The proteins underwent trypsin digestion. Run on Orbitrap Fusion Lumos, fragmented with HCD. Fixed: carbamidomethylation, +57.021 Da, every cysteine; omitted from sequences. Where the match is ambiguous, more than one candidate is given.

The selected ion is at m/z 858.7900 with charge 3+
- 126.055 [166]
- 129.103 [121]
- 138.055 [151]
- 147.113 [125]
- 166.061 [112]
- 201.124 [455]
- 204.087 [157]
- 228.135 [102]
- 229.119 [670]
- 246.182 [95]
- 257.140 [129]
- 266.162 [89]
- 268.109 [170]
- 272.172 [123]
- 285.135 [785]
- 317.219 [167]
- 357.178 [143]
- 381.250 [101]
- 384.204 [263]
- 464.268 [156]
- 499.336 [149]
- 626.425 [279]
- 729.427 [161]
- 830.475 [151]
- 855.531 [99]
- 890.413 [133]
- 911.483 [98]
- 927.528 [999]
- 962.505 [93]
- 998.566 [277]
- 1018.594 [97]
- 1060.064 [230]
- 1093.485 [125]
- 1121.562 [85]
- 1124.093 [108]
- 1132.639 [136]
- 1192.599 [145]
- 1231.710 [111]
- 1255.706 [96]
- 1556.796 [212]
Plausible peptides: {"VEVGAPVTHKGDESGLAPTTEVKPR": 0.99}
Theoretical neutral mass: 2573.3449 Da
Matched intensity: 52%
Cleavages seen: 12 of 24
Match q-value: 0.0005
Peptide ends: one end was not made by the enzyme
Residues the ladder does not order: V1-E2, G4-A5, P6-T8, H9-K10, G11-E13, S14-L16, T20-E21, V22-K23, P24-R25
Peak labels: [(201.12, "a2"), (228.14, "int VGA"), (229.12, "b2"), (266.16, "int HK"), (272.17, "y2"), (357.18, "int EVGA"), (464.27, "y8²⁺"), (499.34, "y4"), (729.43, "y6"), (830.48, "y7"), (911.48, "y17²⁺"), (927.53, "y8"), (998.57, "y9"), (1060.06, "y20²⁺"), (1124.09, "y22²⁺"), (1255.71, "y12"), (1556.80, "y15")]